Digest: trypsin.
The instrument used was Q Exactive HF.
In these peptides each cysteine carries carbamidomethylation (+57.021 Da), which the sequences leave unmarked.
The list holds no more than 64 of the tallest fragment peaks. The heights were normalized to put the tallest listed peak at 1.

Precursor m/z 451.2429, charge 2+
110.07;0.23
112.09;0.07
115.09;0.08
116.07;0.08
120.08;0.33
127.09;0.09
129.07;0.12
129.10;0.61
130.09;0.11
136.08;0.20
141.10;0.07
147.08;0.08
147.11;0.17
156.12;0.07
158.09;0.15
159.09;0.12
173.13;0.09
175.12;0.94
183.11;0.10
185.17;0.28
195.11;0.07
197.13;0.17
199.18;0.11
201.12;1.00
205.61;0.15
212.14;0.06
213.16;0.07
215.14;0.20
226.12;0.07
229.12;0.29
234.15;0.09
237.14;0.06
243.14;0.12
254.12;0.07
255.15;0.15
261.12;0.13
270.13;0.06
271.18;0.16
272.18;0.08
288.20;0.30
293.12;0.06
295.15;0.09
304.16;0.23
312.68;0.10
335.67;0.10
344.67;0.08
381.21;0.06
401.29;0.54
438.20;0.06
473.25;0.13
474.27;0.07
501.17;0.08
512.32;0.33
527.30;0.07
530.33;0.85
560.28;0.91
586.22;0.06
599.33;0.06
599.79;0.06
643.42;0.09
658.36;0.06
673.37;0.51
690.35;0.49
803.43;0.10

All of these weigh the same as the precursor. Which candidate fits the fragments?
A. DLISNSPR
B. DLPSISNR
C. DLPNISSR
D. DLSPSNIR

It is A, DLISNSPR.

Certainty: 0.99
Ion assignments:
m/z 175.12: y1+
m/z 272.18: y2+
m/z 473.25: y4+
m/z 560.28: y5+
m/z 673.37: y6+
m/z 229.12: b2+
m/z 158.09: y1-NH3+
m/z 255.15: y2-NH3+
m/z 201.12: a2+
m/z 112.09: imm. R-NH3